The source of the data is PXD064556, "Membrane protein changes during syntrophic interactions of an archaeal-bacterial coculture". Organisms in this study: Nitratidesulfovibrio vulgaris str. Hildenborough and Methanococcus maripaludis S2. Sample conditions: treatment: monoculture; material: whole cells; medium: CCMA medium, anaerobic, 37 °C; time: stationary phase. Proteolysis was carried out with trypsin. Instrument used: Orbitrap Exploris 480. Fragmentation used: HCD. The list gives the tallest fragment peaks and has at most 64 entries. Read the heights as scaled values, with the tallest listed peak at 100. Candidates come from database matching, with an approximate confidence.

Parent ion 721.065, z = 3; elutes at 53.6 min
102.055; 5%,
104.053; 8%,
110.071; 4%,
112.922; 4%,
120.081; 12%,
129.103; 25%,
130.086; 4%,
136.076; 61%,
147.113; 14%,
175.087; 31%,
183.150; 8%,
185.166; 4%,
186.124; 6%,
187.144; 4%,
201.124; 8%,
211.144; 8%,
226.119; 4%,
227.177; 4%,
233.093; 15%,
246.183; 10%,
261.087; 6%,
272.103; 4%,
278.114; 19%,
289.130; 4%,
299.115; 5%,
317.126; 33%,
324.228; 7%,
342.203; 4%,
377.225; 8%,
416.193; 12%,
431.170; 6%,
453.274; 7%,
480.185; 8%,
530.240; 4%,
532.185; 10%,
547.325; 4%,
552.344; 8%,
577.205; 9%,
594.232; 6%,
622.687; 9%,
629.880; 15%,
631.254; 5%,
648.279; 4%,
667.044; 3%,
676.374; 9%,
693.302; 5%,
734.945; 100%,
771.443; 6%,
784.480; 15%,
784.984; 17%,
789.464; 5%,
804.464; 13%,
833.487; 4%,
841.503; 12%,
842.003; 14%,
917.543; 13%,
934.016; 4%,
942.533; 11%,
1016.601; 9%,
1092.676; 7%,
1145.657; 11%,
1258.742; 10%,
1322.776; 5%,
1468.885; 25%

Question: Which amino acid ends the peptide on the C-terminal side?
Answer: Lysine, i.e. K.

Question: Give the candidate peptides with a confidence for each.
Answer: YNW(+15.99)NVPILEVLKEAVMVK
Reliability: probable

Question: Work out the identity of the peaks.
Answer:
147.113,y1 +K
246.183,y2 +V
377.225,y3 +M
547.325,y5 +AV
676.374,y6 +E
804.464,y7 +K
917.543,y8 +L
1016.601,y9 +V
1145.657,y10 +E
1258.742,y11 +L
629.880,y11++
1468.885,y13 +PI
734.945,y13++
784.480,y14++ +V
841.503,y15++ +N
942.533,y16++ +W(+15.99)
278.114,b2 +YN
480.185,b3 +W(+15.99)
594.232,b4 +N
693.302,b5 +V
129.103,y1-H2O
130.086,y1-NH3
934.016,y16-NH3++
261.087,b2-NH3
577.205,b4-NH3
183.150,int PI-CO
211.144,int PI
227.177,int IL
289.130,int NW(+15.99)-CO
317.126,int NW(+15.99)
324.228,int PIL
342.203,int LEV
416.193,int W(+15.99)NV
431.170,int NW(+15.99)N
453.274,int PILE
530.240,int NW(+15.99)NV
552.344,int PILEV
102.055,E immonium
104.053,M immonium
136.076,Y immonium
784.984,y14++ isotope
842.003,y15++ isotope

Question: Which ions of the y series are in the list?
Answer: y1, y2, y3, y5, y6, y7, y8, y9, y10, y11, y13, y14, y15 and y16.

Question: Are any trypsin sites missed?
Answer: Cleavage was missed after K12, for a total of 1.

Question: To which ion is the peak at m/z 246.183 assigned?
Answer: At m/z 246.183: y2, corresponding to the last 2 residues (VK), charge 1+.

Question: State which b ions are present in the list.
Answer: b2, b3, b4 and b5.